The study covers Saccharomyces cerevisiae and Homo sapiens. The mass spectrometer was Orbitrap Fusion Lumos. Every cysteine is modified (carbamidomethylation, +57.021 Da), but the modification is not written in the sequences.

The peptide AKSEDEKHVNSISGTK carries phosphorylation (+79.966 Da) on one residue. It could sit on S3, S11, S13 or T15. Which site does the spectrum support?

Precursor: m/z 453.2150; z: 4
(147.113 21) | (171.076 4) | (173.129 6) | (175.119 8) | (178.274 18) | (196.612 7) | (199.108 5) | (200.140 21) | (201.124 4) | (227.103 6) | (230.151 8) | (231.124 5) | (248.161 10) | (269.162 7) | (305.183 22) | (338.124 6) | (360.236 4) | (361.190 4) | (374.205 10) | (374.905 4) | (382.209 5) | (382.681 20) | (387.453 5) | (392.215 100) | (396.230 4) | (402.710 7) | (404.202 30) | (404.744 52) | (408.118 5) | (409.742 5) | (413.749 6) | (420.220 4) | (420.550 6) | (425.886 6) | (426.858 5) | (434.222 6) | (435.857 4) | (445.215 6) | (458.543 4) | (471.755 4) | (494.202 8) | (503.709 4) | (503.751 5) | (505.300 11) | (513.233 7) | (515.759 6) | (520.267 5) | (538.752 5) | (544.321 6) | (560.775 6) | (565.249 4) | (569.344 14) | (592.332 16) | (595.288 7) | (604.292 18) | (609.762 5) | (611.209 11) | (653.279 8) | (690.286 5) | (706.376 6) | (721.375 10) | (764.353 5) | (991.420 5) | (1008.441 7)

The signal assigned to y6 at 592.332, b5 at 611.209 and y7 at 706.376 is compatible with S3 and not with S11. What is seen for y4 at 392.215, y6 at 592.332 and b5 at 611.209 fits S3 and does not fit S13. Modification at S3 explains y3 at 305.183, y4 at 392.215 and y6 at 592.332; modification at T15 does not. S3 bears the modification, and the peptide is AKS(ph)EDEKHVNSISGTK.

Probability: 0.99
Assigned peaks: y1 at 147.113, y2 at 248.161, y3 at 305.183, y4 at 392.215, y4^2 at 196.612, y5 at 505.300, y6 at 592.332, y7 at 706.376, y9^2 at 471.755, b2 at 200.140, b5 at 611.209, b10^2 at 609.762, b11^2 at 653.279, b11^3 at 435.857, y2-H2O at 230.151, y4-H2O at 374.205, b3-H3PO4 at 269.162, b5-H3PO4 at 513.233, b8-H2O^2 at 494.202, b9-H3PO4^2 at 503.751, b10-H3PO4^2 at 560.775, b11-H3PO4^2 at 604.292, int(SI-CO) at 173.129, int(SI) at 201.124